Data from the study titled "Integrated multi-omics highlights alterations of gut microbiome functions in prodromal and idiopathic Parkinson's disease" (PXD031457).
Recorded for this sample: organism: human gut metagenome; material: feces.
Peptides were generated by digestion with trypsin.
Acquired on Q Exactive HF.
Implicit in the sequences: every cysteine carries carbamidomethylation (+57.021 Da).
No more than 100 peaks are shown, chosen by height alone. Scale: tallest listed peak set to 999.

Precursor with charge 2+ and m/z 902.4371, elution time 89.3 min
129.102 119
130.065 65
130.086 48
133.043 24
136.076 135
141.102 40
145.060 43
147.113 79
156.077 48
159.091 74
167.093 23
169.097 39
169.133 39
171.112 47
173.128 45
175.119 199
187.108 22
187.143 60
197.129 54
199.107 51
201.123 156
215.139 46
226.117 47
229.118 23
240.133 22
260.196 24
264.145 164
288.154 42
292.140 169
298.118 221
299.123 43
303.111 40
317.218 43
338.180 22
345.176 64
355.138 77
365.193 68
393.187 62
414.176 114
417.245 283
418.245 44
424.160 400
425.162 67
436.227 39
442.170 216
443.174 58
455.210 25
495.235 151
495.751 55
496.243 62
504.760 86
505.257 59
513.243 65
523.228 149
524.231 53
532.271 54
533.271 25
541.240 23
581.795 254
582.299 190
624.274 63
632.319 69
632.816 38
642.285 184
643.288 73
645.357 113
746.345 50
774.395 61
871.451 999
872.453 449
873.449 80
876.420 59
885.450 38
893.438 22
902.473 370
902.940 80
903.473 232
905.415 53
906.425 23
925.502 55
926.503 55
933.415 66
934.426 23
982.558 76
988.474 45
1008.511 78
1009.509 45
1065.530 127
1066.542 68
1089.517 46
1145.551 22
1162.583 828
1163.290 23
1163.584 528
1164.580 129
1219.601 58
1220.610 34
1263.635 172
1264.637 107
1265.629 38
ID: [-17.0265]-QWGSVTPGHPELDLER (prob. 0.99)
Calculated monoisotopic mass: 1802.8588 Da
Intensity explained: 74%
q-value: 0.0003
Neutral mass: 1802.860 Da
Fragment annotation: y7 = 871.451; y10 = 1162.583; y10 13C = 1163.584; y7 13C = 872.453; b4-H2O = 424.160; y3 = 417.245; y10++ = 581.795; b2 = 298.118; b4 = 442.170; y1 = 175.119; y10++ 13C = 582.299; b6 = 642.285; y11 = 1263.635; int(PGH) = 292.140; int(VT) = 201.123; b5-H2O = 523.228; y10 13C2 = 1164.580; y9 = 1065.530; a4 = 414.176; y5 = 645.357; y11 13C = 1264.637; y8++ = 504.760; y7 13C2 = 873.449; y8 = 1008.511; b3 = 355.138; immonium W = 159.091; b6 13C = 643.288; y11++ = 632.319; y9 13C = 1066.542; b4-H2O 13C = 425.162; b9 = 933.415; a5 = 513.243; int(GSVT) = 345.176; b6-H2O = 624.274; int(TPGH) = 393.187; y6 = 774.395; y8++ 13C = 505.257; b4 13C = 443.174; y8-H2O++ = 495.751; y4 = 532.271; b5-H2O 13C = 524.231; int(TP) = 199.107; int(TP-CO) = 171.112; y8 13C = 1009.509; int(VT-CO) = 173.128; y3 13C = 418.245; b2 13C = 299.123; int(GS) = 145.060; int(SVT) = 288.154; int(SV-H2O) = 169.097; y11++ 13C = 632.816; int(PELD) = 455.210; y4 13C = 533.271; int(LD) = 229.118; b5 = 541.240; b9 13C = 934.426; precursor-H2O++ = 893.438; int(SV) = 187.108; y10-NH3 = 1145.551